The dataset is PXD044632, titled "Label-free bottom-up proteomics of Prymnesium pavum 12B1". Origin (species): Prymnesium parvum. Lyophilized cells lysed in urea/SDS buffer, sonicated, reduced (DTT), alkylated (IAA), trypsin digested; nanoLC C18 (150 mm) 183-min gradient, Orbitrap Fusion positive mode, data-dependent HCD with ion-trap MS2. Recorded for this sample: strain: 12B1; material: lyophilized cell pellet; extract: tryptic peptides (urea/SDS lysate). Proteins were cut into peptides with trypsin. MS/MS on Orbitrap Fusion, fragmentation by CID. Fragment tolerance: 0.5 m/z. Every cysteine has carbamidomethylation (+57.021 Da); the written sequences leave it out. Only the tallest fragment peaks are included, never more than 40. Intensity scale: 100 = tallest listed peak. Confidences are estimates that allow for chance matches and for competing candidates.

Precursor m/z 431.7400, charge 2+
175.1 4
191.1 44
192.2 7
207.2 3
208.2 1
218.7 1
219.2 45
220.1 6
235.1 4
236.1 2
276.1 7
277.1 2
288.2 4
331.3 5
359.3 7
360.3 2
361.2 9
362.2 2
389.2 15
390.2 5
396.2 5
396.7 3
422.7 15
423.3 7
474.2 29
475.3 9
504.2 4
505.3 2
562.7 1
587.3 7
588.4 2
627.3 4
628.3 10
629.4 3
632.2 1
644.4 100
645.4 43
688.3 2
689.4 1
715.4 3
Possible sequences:
  AFGLDALR [very high]
Formula: C39H63N11O11; Calculated monoisotopic mass: 861.4709 Da; Error: -6.3 ppm; Intensity explained: 85%; Backbone bonds with an ion: 7 of 7; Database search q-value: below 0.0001; Organism: Prymnesium parvum
Explained peaks: 644.4 y6, 219.2 b2, 191.1 a2, 645.4 y6 13C, 474.2 y4, 389.2 b4, 422.7 precursor-H2O²⁺, 361.2 a4, 475.3 y4 13C, 276.1 b3, 359.3 y3, 587.3 y5, 390.2 b4 13C, 396.2 y7²⁺, 627.3 y6-NH3, 504.2 b5, 288.2 y2, 175.1 y1, 588.4 y5 13C, 688.3 b7, 505.3 b5 13C, 360.3 y3 13C, 689.4 b7 13C